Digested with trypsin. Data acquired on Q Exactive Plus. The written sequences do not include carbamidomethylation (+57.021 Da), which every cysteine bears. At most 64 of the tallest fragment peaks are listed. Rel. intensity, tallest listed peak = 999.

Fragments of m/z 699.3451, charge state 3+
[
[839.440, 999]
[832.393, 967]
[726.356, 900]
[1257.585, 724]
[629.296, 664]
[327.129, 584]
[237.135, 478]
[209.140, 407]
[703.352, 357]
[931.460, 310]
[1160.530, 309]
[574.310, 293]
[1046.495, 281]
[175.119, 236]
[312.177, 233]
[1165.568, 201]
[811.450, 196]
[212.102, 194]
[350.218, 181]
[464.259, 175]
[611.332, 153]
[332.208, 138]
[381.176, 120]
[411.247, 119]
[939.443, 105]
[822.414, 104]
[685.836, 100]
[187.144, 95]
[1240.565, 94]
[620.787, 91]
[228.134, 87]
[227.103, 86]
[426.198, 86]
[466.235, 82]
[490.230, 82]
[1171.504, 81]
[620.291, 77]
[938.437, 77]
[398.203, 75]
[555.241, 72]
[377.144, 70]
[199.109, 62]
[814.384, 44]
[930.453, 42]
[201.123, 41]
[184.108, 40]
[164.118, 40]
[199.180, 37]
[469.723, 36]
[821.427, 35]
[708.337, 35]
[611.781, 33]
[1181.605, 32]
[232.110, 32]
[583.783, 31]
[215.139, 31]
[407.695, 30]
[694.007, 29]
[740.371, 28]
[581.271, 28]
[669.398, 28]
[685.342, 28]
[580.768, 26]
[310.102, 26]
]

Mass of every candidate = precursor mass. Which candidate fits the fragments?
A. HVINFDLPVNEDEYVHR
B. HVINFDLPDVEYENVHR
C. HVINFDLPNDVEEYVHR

C
Totals of matched b and y ions: 17 for A, 15 for B and 22 for C.

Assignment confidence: 0.99
Labelled peaks:
mz,ion
175.119,y1
184.108,internal-PN-CO
209.140,a2
212.102,internal-PN
228.134,internal-IN
237.135,b2
312.177,y2
327.129,internal-PND
332.208,b3-H2O
350.218,b3
377.144,internal-NFD
407.695,y6-H2O++
411.247,y3
426.198,internal-PNDV
464.259,b4
466.235,y7++
490.230,internal-INFD
555.241,internal-PNDVE
574.310,y4
580.768,y9++
581.271,y9++ isotope
611.332,b5
620.291,y10-H2O++
620.787,y10-NH3++
629.296,y10++
685.342,y5-H2O
685.836,y11++
703.352,y5
726.356,b6
811.450,a7
814.384,y6-H2O
821.427,b7-H2O
822.414,b7-NH3
832.393,y6
839.440,b7
930.453,y15++
931.460,y7
1046.495,y8
1160.530,y9
1165.568,b10
1240.565,y10-NH3
1257.585,y10